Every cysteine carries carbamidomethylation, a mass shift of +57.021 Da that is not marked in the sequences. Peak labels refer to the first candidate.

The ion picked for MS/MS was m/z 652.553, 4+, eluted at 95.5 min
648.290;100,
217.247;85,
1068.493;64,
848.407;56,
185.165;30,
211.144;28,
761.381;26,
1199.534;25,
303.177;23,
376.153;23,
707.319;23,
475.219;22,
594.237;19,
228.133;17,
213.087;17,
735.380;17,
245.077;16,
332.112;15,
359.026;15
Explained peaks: y2 303.177, y5 648.290, y6 761.381, y7 848.407, y9 1068.493, y10 1199.534, b6 707.319, a2 185.165, int. PD 213.087, int. VQ 228.133, int. DE 245.077, int. PDYV 475.219
Call: VIDESYVQPDYVMGYSLSEEQR
Match probability: 0.90
Modified residues: none
Bond coverage: 7 of 21
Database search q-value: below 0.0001
Observed mass: 2606.183 Da

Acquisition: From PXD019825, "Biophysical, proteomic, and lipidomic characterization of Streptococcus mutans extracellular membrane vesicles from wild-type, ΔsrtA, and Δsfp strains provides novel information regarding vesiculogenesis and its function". The sample analysed here came from Streptococcus mutans serotype C. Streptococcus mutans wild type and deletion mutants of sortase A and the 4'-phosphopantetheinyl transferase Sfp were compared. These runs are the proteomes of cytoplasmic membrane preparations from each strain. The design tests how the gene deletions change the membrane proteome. Sample conditions: material: cytoplasmic membrane; medium: Terleckyj defined medium; genotype: srtA deletion. The sample was digested using trypsin. Data were collected on Q Exactive HF.